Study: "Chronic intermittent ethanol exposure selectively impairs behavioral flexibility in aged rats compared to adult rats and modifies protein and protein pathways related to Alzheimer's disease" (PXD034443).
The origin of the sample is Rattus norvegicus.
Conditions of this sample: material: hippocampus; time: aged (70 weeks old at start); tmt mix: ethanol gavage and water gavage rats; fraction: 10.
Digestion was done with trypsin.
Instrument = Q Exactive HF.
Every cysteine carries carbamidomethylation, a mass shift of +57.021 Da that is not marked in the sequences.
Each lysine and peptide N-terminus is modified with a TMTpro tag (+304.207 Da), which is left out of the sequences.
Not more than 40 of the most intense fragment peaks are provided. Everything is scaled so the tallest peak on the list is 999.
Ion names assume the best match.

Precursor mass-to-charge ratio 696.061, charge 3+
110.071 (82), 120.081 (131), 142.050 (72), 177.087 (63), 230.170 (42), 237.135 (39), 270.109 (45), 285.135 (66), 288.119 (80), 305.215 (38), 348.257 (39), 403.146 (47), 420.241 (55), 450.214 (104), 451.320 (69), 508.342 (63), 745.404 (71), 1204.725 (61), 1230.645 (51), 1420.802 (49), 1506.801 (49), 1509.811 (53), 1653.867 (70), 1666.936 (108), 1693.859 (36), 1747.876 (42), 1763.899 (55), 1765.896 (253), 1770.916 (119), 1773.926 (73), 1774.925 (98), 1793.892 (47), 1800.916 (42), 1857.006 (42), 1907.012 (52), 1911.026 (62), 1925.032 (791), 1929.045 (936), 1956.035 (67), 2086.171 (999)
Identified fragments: none
Suggested sequence: not identified
Observed mass: 2085.161 Da